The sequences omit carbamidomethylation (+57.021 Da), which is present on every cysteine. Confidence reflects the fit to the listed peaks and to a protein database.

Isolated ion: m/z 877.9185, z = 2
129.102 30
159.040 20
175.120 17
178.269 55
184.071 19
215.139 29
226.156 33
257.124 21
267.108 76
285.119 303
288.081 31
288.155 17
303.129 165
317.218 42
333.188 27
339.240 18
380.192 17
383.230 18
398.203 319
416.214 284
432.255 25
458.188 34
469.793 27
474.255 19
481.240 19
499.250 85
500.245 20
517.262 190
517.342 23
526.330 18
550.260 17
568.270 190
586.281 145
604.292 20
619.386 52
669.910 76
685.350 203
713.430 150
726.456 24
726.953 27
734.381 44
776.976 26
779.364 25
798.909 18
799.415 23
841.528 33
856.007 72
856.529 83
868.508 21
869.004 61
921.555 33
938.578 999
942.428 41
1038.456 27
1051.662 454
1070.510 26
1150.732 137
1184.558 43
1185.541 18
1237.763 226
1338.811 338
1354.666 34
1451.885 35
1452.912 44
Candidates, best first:
* [Carbamyl]-DELGLNKYMESDGIK [40%]
* none of these [60%]
Measured neutral mass: 1753.822 Da
Assignments:
129.102 30 y1-H2O
159.040 20 b1
175.120 17 ?
178.269 55 ?
184.071 19 ?
215.139 29 ?
226.156 33 ?
257.124 21 ?
267.108 76 ?
285.119 303 ?
288.081 31 b2
288.155 17 ?
303.129 165 ?
317.218 42 y3
333.188 27 ?
339.240 18 ?
380.192 17 ?
383.230 18 ?
398.203 319 b7-H2O++
416.214 284 ?
432.255 25 ?
458.188 34 b4
469.793 27 ?
474.255 19 ?
481.240 19 ?
499.250 85 ?
500.245 20 ?
517.262 190 ?
517.342 23 ?
526.330 18 ?
550.260 17 ?
568.270 190 ?
586.281 145 ?
604.292 20 ?
619.386 52 ?
669.910 76 ?
685.350 203 ?
713.430 150 ?
726.456 24 ?
726.953 27 ?
734.381 44 y13++
776.976 26 ?
779.364 25 y7
798.909 18 y14++
799.415 23 y14++ isotope
841.528 33 ?
856.007 72 ?
856.529 83 ?
868.508 21 ?
869.004 61 ?
921.555 33 ?
938.578 999 ?
942.428 41 y8
1038.456 27 ?
1051.662 454 ?
1070.510 26 y9
1150.732 137 ?
1184.558 43 y10
1185.541 18 ?
1237.763 226 ?
1338.811 338 ?
1354.666 34 y12
1451.885 35 ?
1452.912 44 ?

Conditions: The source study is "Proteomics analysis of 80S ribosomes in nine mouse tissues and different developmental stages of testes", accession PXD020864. The sample was obtained from Mus musculus. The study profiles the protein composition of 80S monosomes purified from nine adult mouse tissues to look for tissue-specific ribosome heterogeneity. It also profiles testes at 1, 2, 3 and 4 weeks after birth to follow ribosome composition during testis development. The sample: material: liver; time: adult; extract: 80S ribosome (monosome) proteins. Cleavage enzyme: trypsin. The instrument was Orbitrap Fusion Lumos, and the fragmentation method was HCD.